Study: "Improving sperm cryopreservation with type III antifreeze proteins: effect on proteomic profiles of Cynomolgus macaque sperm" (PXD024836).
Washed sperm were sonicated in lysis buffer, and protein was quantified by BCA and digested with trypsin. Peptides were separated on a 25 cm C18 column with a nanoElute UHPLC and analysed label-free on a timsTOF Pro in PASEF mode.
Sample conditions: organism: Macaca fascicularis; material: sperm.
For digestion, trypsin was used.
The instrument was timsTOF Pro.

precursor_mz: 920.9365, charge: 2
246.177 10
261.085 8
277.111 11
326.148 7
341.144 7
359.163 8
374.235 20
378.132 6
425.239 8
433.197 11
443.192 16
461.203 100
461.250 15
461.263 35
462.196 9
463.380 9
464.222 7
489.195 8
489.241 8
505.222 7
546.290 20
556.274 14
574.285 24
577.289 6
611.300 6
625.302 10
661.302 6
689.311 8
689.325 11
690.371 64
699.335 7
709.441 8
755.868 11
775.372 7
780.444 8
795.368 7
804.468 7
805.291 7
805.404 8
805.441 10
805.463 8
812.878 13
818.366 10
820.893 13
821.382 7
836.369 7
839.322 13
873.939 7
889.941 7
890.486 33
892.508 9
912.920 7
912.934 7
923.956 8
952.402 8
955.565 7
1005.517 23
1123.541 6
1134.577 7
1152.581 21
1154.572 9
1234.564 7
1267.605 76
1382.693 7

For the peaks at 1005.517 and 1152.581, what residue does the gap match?
Gap: 147.064 | Match: phenylalanine (F) | Residue mass: 147.068

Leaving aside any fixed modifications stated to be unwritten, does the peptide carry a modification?
None.

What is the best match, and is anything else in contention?
SLMEIDFDSITQSQVK (fairly high)

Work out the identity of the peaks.
y_2 246.177; y_3 374.235; y_4 461.263; y_6 690.371; y_8 890.486; y_9 1005.517; y_10 1152.581; y_11 1267.605; y_14²⁺ 820.893; b_4 461.203; b_5 574.285; b_6 689.311; b_7 836.369; y_10-H2O 1134.577; y_11-H2O²⁺ 625.302; b_4-H2O 443.192; b_5-H2O 556.274; b_7-H2O 818.366; b_11-H2O 1234.564; a_5 546.290; internal ME 261.085; internal MEID 489.195; internal EIDF 505.222

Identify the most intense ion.
The peak at m/z 461.203 is the ion b_4, which here means the first 4 residues (SLME), charge 1+.

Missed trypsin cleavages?
Count: 0.

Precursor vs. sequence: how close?
Calculation gives m/z 920.9535, hence an error of -18.4 ppm.

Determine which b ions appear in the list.
b4, b5, b6 and b7.